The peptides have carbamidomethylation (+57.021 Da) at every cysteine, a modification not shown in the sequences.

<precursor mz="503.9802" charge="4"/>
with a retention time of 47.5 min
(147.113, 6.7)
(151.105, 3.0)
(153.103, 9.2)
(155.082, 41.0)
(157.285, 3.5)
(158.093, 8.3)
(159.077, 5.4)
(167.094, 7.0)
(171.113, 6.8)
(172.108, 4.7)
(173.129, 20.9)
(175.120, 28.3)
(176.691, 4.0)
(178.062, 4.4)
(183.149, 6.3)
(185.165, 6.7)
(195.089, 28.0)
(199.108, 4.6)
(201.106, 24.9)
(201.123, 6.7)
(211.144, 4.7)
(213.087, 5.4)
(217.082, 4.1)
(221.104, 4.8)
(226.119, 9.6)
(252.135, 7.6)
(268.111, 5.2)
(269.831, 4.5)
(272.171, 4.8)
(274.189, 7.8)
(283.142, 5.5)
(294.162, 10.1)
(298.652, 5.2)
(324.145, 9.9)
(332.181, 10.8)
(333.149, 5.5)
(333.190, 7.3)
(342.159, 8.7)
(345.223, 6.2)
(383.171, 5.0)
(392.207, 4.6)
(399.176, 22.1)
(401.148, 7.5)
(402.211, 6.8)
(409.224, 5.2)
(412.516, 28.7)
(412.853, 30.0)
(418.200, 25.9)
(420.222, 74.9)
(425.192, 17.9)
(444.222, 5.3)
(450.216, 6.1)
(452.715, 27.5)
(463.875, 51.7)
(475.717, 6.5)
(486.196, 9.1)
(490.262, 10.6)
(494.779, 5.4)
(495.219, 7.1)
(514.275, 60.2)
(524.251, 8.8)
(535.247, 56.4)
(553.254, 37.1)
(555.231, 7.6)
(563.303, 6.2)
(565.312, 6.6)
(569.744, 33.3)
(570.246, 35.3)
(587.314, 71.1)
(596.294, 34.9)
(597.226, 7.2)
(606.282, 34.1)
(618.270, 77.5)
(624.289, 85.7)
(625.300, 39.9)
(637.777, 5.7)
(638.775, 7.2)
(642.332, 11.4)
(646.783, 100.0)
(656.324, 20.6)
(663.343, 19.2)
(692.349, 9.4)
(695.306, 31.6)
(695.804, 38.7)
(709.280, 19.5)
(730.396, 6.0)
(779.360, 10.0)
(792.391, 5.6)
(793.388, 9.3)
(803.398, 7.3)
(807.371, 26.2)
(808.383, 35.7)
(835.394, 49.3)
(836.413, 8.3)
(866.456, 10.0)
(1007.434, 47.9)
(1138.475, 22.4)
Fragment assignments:
175.120,y1 +R
333.190,y3 +GT
420.222,y4 +S
535.247,y5 +D
663.343,y6 +K
332.181,y6++
835.394,y8 +GD
418.200,y8++
475.717,y9++ +D
1007.434,y10 +G
1138.475,y11 +M
569.744,y11++
412.516,y12+++ +P
646.783,y13++ +G
695.306,y14++ +P
463.875,y14+++
195.089,b2 +GH
342.159,b3 +F
399.176,b4 +G
553.254,b6 +PG
624.289,b7 +A
618.270,b14++
158.093,y1-NH3
402.211,y4-H2O
495.219,y10-H2O++
637.777,y13-H2O++
324.145,b3-H2O
606.282,b7-H2O
167.094,a2
596.294,a7
155.082,int. GP
159.077,int. GT
226.119,int. PGA
252.135,int. PGP
283.142,int. GPGA
401.148,int. PMGD
412.853,y12+++ M+1
570.246,y11++ M+1
695.804,y14++ M+1
Peptide candidates:
  GHFGPGAPGPMGDGDKDSGTR (99%)
Modifications: none | Formula: C83H125N27O30S | Calculated mass: 2011.8806 Da | Precursor mass error: +5.5 ppm | Share of listed intensity explained: 63% | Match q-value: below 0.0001 | Observed mass: 2011.892 Da

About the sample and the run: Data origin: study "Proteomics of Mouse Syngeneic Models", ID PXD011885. The sample was taken from Mus musculus. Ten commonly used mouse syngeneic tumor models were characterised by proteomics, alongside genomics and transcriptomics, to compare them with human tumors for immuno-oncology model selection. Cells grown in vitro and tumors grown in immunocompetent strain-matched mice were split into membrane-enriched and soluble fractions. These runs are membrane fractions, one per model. Conditions of this sample: strain: EL4; tumor type: T cell lymphoma; extract: membrane-enriched fraction. The digestion used trypsin. The measurements used Q Exactive as the mass spectrometer and HCD for fragmentation.